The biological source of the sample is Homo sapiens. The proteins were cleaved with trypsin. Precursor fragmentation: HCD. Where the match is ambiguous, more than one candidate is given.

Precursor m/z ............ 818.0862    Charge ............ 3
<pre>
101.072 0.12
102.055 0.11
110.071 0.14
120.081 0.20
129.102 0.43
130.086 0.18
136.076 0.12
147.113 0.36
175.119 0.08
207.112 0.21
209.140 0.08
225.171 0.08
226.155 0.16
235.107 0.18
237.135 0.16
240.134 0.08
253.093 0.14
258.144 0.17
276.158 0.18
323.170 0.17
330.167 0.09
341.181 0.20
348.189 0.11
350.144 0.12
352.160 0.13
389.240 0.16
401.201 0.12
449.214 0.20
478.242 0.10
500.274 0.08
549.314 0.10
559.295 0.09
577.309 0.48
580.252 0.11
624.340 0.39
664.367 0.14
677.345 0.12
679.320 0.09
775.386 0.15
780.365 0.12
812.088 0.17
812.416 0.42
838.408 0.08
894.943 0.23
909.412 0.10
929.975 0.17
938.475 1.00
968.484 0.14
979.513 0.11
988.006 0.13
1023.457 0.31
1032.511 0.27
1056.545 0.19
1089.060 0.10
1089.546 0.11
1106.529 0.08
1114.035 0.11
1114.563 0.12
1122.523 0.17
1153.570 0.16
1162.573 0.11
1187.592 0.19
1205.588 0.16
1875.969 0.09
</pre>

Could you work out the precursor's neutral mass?
2451.237 Da. Working: subtract the proton mass 1.00728 from the m/z, then multiply by 3.

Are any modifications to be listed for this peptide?
Negative.

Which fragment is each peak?
y16(2+) 938.475, b5 577.309, y1-H2O 129.102, precursor-NH3(3+) 812.416, y10(2+) 624.340, y1 147.113, b18(2+) 1032.511, b16(2+) 894.943, int. PDHV 449.214, Imm-F 120.081, b3 341.181, y18(2+) 1056.545, y1-NH3 130.086, y2 276.158, y16-NH3(2+) 929.975, precursor-H2O(3+) 812.088, y2-H2O 258.144, b3-H2O 323.170, b2 226.155, b11 1205.588, int. HV 237.135, b20(2+) 1153.570, y3 389.240, y20(3+) 775.386, b17(2+) 968.484, y5 664.367, int. DH 253.093, Imm-H 110.071, int. DHV 352.160, y17(2+) 988.006, int. PDH 350.144, Imm-Q 101.072, y19(2+) 1114.035, Imm-E 102.055, y20(2+) 1162.573, y17-NH3(2+) 979.513, a5 549.314, b4 478.242, b19(2+) 1089.060, y16 1875.969, b5-H2O 559.295, b15(2+) 838.408, y4-NH3 500.274, int. HV-CO 209.140

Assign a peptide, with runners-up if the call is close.
KPDHVPISSEDERNAIFQLEK - high, 99%